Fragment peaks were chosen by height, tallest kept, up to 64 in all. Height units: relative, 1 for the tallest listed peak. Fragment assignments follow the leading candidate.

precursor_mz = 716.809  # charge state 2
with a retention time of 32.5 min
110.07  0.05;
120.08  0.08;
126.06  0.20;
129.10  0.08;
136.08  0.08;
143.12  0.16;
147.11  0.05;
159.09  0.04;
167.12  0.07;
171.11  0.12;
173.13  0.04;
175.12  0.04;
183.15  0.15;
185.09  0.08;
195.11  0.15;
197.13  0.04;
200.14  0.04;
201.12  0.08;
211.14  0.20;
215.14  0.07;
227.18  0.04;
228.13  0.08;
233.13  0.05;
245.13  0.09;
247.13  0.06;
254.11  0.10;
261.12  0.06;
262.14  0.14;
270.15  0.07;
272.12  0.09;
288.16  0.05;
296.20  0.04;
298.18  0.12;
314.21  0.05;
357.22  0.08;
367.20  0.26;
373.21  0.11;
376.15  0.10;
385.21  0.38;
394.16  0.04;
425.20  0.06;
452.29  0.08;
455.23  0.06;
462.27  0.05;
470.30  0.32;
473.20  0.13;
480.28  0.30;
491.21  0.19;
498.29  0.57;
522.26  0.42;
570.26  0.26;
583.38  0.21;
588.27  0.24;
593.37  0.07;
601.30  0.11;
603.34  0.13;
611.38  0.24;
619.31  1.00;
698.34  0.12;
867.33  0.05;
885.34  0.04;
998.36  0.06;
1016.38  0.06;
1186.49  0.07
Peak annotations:
- 247.13: y2 +LD
- 885.34: b7
- 1016.38: b8 +M
- 1186.49: b10 +LG
- 867.33: b7-H2O
- 998.36: b8-H2O
- 215.14: a2
- 110.07: Imm-H
Best hit: EIEEHC[Carbamidomethyl]SMLGLD (prob. 60%)
Measured neutral mass: 1431.603 Da

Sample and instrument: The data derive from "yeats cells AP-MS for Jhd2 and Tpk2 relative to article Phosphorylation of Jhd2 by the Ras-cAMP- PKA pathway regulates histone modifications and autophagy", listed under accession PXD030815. Taxon: Saccharomyces cerevisiae. Recorded for this sample: material: affinity-purified protein complexes from cell lysate; medium: YPD rich medium; time: grown to OD600 1.0; extract: anti-FLAG or IgG bead affinity purification, on-bead trypsin digest. The sample was digested using trypsin. Measured on Q Exactive HF (HCD).